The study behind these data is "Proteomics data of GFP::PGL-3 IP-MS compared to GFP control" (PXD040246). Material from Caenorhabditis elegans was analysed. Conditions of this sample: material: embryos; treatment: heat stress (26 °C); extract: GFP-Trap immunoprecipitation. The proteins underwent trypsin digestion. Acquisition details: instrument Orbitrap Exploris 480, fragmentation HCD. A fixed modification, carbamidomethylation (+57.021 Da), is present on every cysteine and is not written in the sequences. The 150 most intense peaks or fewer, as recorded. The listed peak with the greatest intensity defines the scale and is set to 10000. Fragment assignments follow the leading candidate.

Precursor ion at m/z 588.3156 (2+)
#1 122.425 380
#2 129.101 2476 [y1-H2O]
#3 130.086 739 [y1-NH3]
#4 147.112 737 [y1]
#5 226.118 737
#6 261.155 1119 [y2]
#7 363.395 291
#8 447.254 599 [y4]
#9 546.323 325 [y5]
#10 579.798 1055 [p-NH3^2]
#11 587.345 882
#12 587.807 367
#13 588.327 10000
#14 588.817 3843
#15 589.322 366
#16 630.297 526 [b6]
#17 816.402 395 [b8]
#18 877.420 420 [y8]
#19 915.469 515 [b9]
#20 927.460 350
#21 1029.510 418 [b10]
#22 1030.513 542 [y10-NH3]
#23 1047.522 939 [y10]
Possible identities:
1) KGLSEDVSVNK	very strong, 99%
PTMs: none; Formula: C49H86N14O19; Calculated monoisotopic mass: 1174.6194 Da; Precursor error: -2.3 ppm; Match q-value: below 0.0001